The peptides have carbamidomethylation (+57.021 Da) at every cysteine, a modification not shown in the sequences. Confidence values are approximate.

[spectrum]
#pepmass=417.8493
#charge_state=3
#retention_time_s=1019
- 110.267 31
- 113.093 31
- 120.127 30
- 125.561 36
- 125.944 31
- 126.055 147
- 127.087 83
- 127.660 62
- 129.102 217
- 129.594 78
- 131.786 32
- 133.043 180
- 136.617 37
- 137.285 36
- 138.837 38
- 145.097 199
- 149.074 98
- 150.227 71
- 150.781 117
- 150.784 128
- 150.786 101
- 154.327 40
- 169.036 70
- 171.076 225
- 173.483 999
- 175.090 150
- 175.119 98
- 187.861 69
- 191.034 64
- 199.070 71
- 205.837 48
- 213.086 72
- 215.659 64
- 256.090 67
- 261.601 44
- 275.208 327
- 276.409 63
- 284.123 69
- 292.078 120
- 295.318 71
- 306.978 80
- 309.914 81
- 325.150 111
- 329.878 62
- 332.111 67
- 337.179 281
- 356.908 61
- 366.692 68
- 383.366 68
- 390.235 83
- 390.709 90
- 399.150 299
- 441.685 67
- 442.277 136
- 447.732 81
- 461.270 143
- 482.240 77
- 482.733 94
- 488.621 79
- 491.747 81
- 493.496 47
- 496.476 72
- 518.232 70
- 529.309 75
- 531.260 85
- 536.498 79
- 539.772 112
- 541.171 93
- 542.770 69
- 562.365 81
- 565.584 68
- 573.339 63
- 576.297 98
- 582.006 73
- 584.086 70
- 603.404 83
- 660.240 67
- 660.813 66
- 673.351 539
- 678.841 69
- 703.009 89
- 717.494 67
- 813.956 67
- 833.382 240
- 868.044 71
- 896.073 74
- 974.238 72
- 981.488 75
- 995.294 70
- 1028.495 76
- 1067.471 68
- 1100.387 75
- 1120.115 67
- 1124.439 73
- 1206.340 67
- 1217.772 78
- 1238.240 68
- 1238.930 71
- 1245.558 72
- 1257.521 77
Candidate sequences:
* ESAMCPDADKK | 99%
Molecular formula: C49H82N14O20S2
Error: -0.8 ppm
Share of listed intensity explained: 23%
Bond coverage: 7 of 10
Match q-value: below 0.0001
Observed mass: 1250.526 Da
Order not shown by the fragments: E1-S2, A3-M4
Fragment matches:
673.351 y6
275.208 y2
337.179 y6++
833.382 y7
129.102 y1-H2O
133.043 immonium C(cam)
461.270 y4
576.297 y5
390.235 y3
129.594 y2-NH3++
199.070 b2-H2O
518.232 y9++

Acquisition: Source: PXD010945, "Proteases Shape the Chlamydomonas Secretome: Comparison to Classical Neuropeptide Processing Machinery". The sample analysed here came from Chlamydomonas reinhardtii. Recorded for this sample: material: soluble secretome of mating gametes; extract: SDS-PAGE gel slice, tryptic digest. Proteolysis: trypsin. The mass spectrometer used was Orbitrap Fusion, with HCD as the fragmentation method.